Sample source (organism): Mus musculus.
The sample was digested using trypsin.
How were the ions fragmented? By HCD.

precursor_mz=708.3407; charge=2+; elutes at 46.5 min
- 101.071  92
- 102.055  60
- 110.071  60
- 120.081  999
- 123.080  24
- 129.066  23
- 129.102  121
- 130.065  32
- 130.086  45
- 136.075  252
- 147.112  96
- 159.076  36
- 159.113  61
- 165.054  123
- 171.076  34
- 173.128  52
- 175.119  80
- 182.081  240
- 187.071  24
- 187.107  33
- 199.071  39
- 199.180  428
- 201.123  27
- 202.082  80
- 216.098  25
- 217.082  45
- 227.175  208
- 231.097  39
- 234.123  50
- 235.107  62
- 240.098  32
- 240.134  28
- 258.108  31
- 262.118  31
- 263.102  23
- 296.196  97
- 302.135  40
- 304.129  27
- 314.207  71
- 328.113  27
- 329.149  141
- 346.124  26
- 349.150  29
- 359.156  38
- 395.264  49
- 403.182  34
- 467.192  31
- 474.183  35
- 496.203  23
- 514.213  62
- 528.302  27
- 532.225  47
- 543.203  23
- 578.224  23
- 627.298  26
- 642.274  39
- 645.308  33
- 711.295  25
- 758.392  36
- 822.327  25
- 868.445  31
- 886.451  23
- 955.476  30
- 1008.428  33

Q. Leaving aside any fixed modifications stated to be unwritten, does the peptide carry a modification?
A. No.

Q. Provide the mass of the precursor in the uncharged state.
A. 1414.667 Da, i.e. (m/z − 1.00728) × 2.

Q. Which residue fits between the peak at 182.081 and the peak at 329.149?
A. They sit 147.068 apart, and that matches phenylalanine (F) (residue mass 147.068).

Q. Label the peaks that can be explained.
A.
| m/z | ion |
|---|---|
| 182.081 | y_1 +Y |
| 329.149 | y_2 +F |
| 227.175 | b_2 +LI |
| 314.207 | b_3 +S |
| 528.302 | b_5 +VD |
| 758.392 | b_7 +TE |
| 886.451 | b_8 +Q |
| 296.196 | b_3-H2O |
| 395.264 | b_4-H2O |
| 868.445 | b_8-H2O |
| 955.476 | b_9-H2O |
| 199.180 | a_2 |
| 159.113 | int(SV-CO) |
| 173.128 | int(IS-CO) |
| 187.107 | int(SV) |
| 199.071 | int(DT-H2O) |
| 201.123 | int(IS) |
| 202.082 | int(SN) |
| 216.098 | int(QS) |
| 217.082 | int(DT) |
| 231.097 | int(TE) |
| 234.123 | int(NF-CO) |
| 240.098 | int(EQ-H2O) |
| 258.108 | int(EQ) |
| 262.118 | int(NF) |
| 302.135 | int(SVD) |
| 328.113 | int(DTE-H2O) |
| 346.124 | int(DTE) |
| 349.150 | int(SNF) |
| 359.156 | int(TEQ) |
| 403.182 | int(SVDT) |
| 474.183 | int(DTEQ) |
| 101.071 | imm Q |
| 102.055 | imm E |
| 120.081 | imm F |
| 136.075 | imm Y |

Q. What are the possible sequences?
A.
  LISVDTEQSNFY (prob. 99%)

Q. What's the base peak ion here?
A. It is imm F at m/z 120.081: the immonium ion of phenylalanine.

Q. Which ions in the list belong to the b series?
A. b2, b3, b5, b7 and b8.

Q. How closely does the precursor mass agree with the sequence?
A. The calculated m/z is 708.3381, so the error is +3.7 ppm.

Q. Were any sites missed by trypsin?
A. No, none.